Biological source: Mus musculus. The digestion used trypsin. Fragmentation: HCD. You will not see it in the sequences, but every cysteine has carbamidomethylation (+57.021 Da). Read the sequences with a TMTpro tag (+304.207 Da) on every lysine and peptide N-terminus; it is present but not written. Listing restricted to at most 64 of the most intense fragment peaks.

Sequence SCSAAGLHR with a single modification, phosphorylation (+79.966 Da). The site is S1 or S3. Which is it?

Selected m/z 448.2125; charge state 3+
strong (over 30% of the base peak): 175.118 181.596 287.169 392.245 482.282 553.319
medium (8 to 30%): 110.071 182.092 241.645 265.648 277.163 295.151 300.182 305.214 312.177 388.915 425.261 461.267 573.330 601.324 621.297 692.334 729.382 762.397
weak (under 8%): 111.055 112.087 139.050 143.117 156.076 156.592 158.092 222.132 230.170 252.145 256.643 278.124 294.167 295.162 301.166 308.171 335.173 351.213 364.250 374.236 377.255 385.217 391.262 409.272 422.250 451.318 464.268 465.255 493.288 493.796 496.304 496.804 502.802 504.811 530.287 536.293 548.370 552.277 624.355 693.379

Site: S3. Peptide: SCS[Phospho]AAGLHR. Compatible with b1 at 392.245 and b2 at 552.277: S3. Not compatible: S1.

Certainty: 0.99
Matched peaks:
  175.118 y1
  312.177 y2
  156.592 y2^2+
  425.261 y3
  482.282 y4
  241.645 y4^2+
  553.319 y5
  277.163 y5^2+
  624.355 y6
  392.245 b1
  552.277 b2
  158.092 y1-17
  294.167 y2-18
  295.151 y2-17
  464.268 y4-18
  465.255 y4-17
  536.293 y5-17
  693.379 y7-98
  621.297 b3-98
  692.334 b4-98
  364.250 a1
  308.171 internal GLH
  110.071 imm. H
  112.087 imm. R-17
  305.214 intact tag